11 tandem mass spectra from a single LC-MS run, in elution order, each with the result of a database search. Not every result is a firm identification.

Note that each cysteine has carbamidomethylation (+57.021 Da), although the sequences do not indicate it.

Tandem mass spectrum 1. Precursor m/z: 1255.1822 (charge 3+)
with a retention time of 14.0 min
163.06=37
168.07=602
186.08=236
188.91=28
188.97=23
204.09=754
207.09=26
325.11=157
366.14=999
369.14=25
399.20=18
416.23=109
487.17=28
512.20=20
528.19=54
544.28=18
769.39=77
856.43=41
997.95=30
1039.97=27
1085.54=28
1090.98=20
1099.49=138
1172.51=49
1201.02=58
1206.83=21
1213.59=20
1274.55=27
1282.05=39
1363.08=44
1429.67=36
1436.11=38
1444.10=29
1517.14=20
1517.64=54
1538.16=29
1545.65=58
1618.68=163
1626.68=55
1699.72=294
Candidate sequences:
  AQHN(HexNAc4Hex5Fuc1)DSEQTQSPQQPGSR [90%]
Formula: C146H235N33O82
Backbone bonds with an ion: 7 of 17
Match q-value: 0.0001
Fragment annotation:
HexHexNAc oxonium	366.14
HexNAc oxonium	204.09
HexNAc-2H2O oxonium	168.07
HexNAc-H2O oxonium	186.08
Y1 2+	1099.49
y(4)	416.23
y(7)	769.39
Y2 2+	1201.02
Hex2HexNAc oxonium	528.19
Y1+Fuc 2+	1172.51
Y4 2+	1363.08
y(8)	856.43
Y3 2+	1282.05
y(13)	1429.67
Y0 2+	997.95
Y5 2+	1444.10
y(10)	1085.54
y(11)	1213.59
HexHexNAcFuc oxonium	512.20
y(4)-NH3	399.20
y(5)	544.28

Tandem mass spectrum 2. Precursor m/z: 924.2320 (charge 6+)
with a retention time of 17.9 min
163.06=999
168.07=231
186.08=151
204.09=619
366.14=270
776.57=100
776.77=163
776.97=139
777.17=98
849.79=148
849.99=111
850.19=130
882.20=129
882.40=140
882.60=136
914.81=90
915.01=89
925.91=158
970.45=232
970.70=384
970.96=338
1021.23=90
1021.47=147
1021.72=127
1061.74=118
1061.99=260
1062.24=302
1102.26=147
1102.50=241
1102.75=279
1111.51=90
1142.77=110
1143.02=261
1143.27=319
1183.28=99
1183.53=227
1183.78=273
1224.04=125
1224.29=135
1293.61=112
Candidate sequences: unassigned

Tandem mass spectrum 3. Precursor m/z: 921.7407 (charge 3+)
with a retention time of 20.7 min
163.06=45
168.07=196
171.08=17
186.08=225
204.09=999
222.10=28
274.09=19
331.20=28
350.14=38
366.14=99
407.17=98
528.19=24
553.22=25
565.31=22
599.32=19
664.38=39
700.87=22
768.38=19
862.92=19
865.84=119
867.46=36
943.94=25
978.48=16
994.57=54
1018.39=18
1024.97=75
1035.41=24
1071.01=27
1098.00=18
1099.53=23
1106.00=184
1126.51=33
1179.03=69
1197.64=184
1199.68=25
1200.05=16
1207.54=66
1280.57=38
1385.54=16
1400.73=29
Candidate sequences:
  NVTLHVPSK carrying about 1769 Da of N-glycan of unsettled composition [90%]
Fragment annotation:
HexNAc oxonium	204.09
HexNAc-H2O oxonium	186.08
HexNAc-2H2O oxonium	168.07
Y1	1197.64
HexHexNAc oxonium	366.14
Y0	994.57
b(6)	664.38
Y2	1400.73
y(3)	331.20
Y5 2+	943.94
Hex2HexNAc oxonium	528.19
Y2 2+	700.87
b(5)	565.31
Y4 2+	862.92
Y1 2+	599.32

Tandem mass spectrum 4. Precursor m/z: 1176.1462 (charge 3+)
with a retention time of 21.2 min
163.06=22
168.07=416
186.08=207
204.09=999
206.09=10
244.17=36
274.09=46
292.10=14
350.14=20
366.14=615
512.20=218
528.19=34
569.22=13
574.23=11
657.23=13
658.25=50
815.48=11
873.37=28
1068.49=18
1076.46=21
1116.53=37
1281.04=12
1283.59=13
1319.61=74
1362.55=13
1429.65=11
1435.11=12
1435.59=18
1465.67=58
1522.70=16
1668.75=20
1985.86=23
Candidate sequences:
  NECGILADPK with an N-glycan of about 2409 Da, composition not settled, taking the precursor as the M+1 isotope peak [90%]
Fragment annotation:
HexNAc oxonium	204.09
HexHexNAc oxonium	366.14
HexNAc-2H2O oxonium	168.07
HexHexNAcFuc oxonium	512.20
HexNAc-H2O oxonium	186.08
Y1	1319.61
Y1+Fuc	1465.67
NeuAc-H2O oxonium	274.09
Y0	1116.53
y(2)	244.17
Hex2HexNAc oxonium	528.19
b(8)	873.37
Y2+Fuc	1668.75
Y2	1522.70
NeuAc oxonium	292.10
HexHexNAcNeuAc oxonium	657.23
b(5)	574.23

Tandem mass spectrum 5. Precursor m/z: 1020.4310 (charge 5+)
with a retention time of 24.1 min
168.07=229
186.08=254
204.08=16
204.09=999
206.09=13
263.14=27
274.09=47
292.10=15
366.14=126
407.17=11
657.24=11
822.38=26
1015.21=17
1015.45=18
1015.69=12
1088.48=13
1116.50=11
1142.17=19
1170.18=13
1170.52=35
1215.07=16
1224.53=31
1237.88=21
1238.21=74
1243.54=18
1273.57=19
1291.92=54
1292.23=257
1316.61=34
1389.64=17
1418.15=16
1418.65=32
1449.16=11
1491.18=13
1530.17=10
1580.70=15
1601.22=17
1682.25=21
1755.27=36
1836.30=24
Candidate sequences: no confident match

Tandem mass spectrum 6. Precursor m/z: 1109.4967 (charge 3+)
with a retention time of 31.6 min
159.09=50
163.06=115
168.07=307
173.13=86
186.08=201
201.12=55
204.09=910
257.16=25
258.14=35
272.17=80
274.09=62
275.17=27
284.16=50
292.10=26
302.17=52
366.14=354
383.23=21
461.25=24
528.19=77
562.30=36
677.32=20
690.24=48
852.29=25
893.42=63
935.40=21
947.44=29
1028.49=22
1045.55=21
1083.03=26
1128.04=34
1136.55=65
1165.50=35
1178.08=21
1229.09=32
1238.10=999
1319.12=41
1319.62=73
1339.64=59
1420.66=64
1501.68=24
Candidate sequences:
  SITVTLGAHNITEEEDTWQK with an N-glycan of about 1054 Da, composition not settled [90%]
Fragment annotation:
Y1 2+	1238.10
HexNAc oxonium	204.09
HexHexNAc oxonium	366.14
HexNAc-2H2O oxonium	168.07
HexNAc-H2O oxonium	186.08
a(2)	173.13
Hex2HexNAc oxonium	528.19
Y0 2+	1136.55
Y3 2+	1420.66
Y2 3+	893.42
Y2 2+	1339.64
b(2)	201.12
b(3)	302.17
b(3)-H2O	284.16
imm(W)	159.09
y(4)	562.30
y(9)	1165.50
y(2)-NH3	258.14
Y3 3+	947.44
y(2)	275.17
y(2)-H2O	257.16
y(3)	461.25
Y4 2+	1501.68
y(7)	935.40
b(4)-H2O	383.23
y(5)	677.32

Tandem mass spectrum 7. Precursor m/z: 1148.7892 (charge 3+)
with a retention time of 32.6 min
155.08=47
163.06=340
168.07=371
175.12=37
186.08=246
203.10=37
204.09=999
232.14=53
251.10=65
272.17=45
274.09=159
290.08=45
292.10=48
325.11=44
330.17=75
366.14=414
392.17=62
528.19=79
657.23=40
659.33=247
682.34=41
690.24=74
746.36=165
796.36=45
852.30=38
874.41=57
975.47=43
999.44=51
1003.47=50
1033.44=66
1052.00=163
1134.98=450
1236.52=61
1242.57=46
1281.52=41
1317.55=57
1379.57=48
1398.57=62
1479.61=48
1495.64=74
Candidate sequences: unknown

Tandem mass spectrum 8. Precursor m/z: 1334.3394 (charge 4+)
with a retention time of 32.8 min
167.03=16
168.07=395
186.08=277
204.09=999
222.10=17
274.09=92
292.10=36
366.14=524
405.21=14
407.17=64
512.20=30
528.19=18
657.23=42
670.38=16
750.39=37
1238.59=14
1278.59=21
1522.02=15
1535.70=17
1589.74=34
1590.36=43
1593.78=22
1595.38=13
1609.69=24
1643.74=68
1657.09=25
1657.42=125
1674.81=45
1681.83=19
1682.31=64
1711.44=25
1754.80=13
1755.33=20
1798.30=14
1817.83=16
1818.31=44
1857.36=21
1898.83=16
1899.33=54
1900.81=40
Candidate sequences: unknown

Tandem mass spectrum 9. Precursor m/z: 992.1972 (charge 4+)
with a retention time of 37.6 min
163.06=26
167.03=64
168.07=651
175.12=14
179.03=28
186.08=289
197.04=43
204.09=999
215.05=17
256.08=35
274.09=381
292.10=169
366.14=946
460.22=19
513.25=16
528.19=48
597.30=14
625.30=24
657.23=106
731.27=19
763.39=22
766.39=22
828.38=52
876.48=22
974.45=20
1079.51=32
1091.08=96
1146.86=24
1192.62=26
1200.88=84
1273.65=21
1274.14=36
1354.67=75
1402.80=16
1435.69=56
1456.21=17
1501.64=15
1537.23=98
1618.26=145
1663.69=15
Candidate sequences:
  NSFNISNLLVLHLSHNR plus an N-glycan near 1988 Da; its composition is open [90%]
Fragment annotation:
HexNAc oxonium	204.09
HexHexNAc oxonium	366.14
HexNAc-2H2O oxonium	168.07
HexNAc-H2O oxonium	186.08
Y1 2+	1091.08
Y4 2+	1354.67
Y5 2+	1435.69
Hex2HexNAc oxonium	528.19
Y3 2+ isotope	1274.14
Y2 2+	1192.62
y(7)	876.48
y(6)	763.39
Y3 2+	1273.65
y(12)	1402.80
y(4)	513.25
y(1)	175.12

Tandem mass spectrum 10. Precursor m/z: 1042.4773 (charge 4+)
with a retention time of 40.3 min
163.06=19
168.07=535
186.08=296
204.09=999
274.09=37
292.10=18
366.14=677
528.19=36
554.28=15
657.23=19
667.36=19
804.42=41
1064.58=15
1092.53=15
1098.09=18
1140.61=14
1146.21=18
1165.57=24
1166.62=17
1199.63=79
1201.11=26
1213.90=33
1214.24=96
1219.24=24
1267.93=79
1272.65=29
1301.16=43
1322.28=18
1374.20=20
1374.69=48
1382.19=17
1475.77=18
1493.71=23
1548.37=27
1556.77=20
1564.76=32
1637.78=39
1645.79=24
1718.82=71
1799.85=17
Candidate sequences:
  LGSFEGLVNLTFIHLQHNR, glycosylated (about 1972 Da of glycan, composition uncertain) [90%]
Fragment annotation:
HexNAc oxonium	204.09
HexHexNAc oxonium	366.14
HexNAc-2H2O oxonium	168.07
HexNAc-H2O oxonium	186.08
Y1 2+	1199.63
Y2+Fuc 2+ isotope	1374.69
Y2 2+	1301.16
y(6)	804.42
Hex2HexNAc oxonium	528.19
Y1+Fuc 2+	1272.65
Y2+Fuc 2+	1374.20
y(5)	667.36
Y0 2+	1098.09
Y3 2+	1382.19
y(8)	1064.58
y(4)	554.28

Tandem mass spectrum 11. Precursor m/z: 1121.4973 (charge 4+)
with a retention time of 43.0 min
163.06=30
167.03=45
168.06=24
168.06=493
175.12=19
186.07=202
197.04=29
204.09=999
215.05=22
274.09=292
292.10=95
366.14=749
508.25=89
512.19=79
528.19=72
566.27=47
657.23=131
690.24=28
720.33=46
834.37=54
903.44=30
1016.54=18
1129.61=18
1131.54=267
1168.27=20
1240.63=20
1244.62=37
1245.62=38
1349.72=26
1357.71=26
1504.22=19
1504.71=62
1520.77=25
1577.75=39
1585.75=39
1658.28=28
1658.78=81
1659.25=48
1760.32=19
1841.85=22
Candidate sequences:
  LLNTTDVYLLPSLNPDGFER carrying about 2206 Da of N-glycan of unsettled composition [90%]
Fragment annotation:
HexNAc oxonium	204.09
HexHexNAc oxonium	366.14
HexNAc-2H2O oxonium	168.06
NeuAc-H2O oxonium	274.09
y(10)	1131.54
HexNAc-H2O oxonium	186.07
HexHexNAcNeuAc oxonium	657.23
NeuAc oxonium	292.10
y(4)	508.25
HexHexNAcFuc oxonium	512.19
Hex2HexNAc oxonium	528.19
Y4 2+ isotope	1504.71
y(7)	834.37
y(10) 2+	566.27
y(6)	720.33
y(11) isotope	1245.62
y(11)	1244.62
b(8)-NH3	903.44
y(12)	1357.71
y(13)	1520.77
Y1 2+	1240.63
Y4 2+	1504.22
y(1)	175.12
b(10)-NH3	1129.61
b(9)-NH3	1016.54

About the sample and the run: Peptides were produced with trypsin as the protease. Fragmentation | HCD.